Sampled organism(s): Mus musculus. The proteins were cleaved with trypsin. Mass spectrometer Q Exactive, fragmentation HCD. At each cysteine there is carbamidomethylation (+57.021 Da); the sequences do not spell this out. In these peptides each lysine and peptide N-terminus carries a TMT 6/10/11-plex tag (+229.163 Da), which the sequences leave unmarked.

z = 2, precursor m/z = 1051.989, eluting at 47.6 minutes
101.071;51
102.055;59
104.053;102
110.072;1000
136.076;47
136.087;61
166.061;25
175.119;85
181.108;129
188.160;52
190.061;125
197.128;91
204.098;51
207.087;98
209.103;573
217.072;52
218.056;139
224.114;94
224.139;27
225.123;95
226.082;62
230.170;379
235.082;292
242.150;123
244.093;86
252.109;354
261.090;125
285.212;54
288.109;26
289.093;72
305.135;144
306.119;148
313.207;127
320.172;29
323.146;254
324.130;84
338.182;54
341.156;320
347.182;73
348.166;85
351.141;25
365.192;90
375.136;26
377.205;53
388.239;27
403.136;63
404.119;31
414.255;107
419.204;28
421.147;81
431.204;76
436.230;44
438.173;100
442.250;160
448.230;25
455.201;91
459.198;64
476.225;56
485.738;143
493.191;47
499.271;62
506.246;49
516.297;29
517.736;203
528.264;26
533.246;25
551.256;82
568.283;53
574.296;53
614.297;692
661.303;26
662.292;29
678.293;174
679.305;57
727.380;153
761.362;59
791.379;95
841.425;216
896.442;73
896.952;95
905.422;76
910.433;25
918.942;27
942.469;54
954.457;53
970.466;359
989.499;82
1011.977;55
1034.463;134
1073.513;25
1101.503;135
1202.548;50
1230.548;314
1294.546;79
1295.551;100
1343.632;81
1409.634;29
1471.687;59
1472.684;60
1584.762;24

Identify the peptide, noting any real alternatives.
M[Oxidation]EGDLNEMEIQLNHAN
Chance of being right: 99%

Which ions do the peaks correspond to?
101.071 imm(Q)
102.055 imm(E)
104.053 imm(M)
110.072 imm(H)
204.098 y2
230.170 whole tag
323.146 y3-H2O
324.130 y3-NH3
341.156 y3
365.192 int(LNH)
375.136 int(NEM)
377.205 b1
436.230 int(LNHA)
438.173 y4-NH3
442.250 b2-CH4SO
455.201 y4
499.271 b3-CH4SO
506.246 b2
551.256 y5-NH3
568.283 y5
614.297 b4-CH4SO
678.293 b4
727.380 b5-CH4SO
791.379 b5
841.425 b6-CH4SO
905.422 b6
970.466 b7-CH4SO
1034.463 b7
1101.503 b8-CH4SO
1230.548 b9-CH4SO
1294.546 b9
1295.551 b9 iso1
1343.632 b10-CH4SO
1471.687 b11-CH4SO
1472.684 b11-CH4SO iso1

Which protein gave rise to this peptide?
Myosin-4 (Myh4, Q5SX39), residues 1622 to 1637 (other genes whose proteins hold it: 1).

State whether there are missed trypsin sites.
No missed sites.

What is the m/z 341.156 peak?
The peak at m/z 341.156 belongs to y3, i.e. the last 3 residues (HAN), charge 1+.